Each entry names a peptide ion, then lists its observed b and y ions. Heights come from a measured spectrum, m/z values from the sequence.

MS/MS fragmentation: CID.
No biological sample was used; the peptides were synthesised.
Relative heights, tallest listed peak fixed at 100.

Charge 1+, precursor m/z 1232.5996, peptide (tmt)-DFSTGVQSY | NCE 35
345.1971	3	b1
492.2656	14	b2
579.2976	19	b3
680.3453	21	b4
737.3668	57	b5
836.4351	92	b6
888.4098	3	y8
964.4937	100	b7
1051.5258	59	b8

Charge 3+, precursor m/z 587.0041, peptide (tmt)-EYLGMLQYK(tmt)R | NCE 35
175.1190	8	y1
266.6920	3	y2^2
348.2237	5	y3^2
359.2128	25	b1
412.2530	10	y4^2
522.2761	24	b2
532.3768	4	y2
534.3153	12	y6^2
562.8260	29	y7^2
619.3680	27	y8^2
635.3602	32	b3
692.3817	61	b4
695.4402	9	y3
700.8997	100	y9^2
792.9467	86	b9^2
823.4988	65	y4
936.5828	23	y5
1064.5648	9	b7
1124.6448	4	y7
1227.6281	4	b8
1400.7921	2	y9

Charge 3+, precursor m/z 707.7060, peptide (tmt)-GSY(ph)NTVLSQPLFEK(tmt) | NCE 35
287.1917	2	b1
326.6970	1	y3^2
374.2237	2	b2
376.2757	88	y1
383.2390	10	y4^2
431.7654	82	y5^2
495.7947	16	y6^2
505.3183	41	y2
539.3107	9	y7^2
595.8528	24	y8^2
617.2534	10	b3
645.3870	14	y9^2
652.3867	46	y3
695.9108	57	y10^2
731.2963	6	b4
752.9323	4	y11^2
765.4708	13	y4
832.3440	10	b5
862.5236	100	y5
874.4471	10	y12^2
917.9631	4	y13^2
931.4124	41	b6
990.5822	6	y6
1044.4965	21	b7
1077.6141	4	y7
1131.5284	4	b8
1190.6982	3	y8
1259.5870	35	b9

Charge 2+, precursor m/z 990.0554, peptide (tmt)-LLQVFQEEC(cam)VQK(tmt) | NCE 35
343.2543	23	b1
376.2757	21	y1
456.3383	30	b2
504.3343	26	y2
584.3969	66	b3
603.4027	11	y3
683.4653	50	b4
762.3899	5	y10^2
763.4333	31	y4
830.5338	36	b5
892.4760	33	y5
958.5923	37	b6
1021.5186	33	y6
1087.6349	33	b7
1149.5771	28	y7
1216.6775	30	b8
1296.6455	100	y8
1376.7081	19	b9
1395.7140	41	y9
1475.7766	21	b10
1523.7726	32	y10
1603.8352	18	b11
1636.8566	34	y11

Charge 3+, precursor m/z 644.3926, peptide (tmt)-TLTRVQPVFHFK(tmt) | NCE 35
188.6415	3	y1^2
331.2179	33	b1
351.2290	16	b4^2
376.2757	55	y1
400.7632	5	b5^2
404.2394	17	y4^2
444.3019	9	b2
453.7736	1	y5^2
464.7925	29	b6^2
502.3000	22	y6^2
513.3189	20	b7^2
523.3442	100	y2
545.3496	12	b3
562.8531	65	b8^2
566.3292	1	y7^2
615.8635	51	y8^2
636.3873	32	b9^2
660.4031	52	y3
693.9140	7	y9^2
701.4507	9	b4
704.9167	49	b10^2
744.4379	16	y10^2
778.4510	40	b11^2
800.5192	9	b5
800.9799	35	y11^2
807.4715	57	y4
906.5399	2	y5
928.5778	15	b6
1003.5927	21	y6
1124.6989	8	b8
1131.6512	9	y7
1230.7196	3	y8
1271.7673	21	b9
1408.8263	5	b10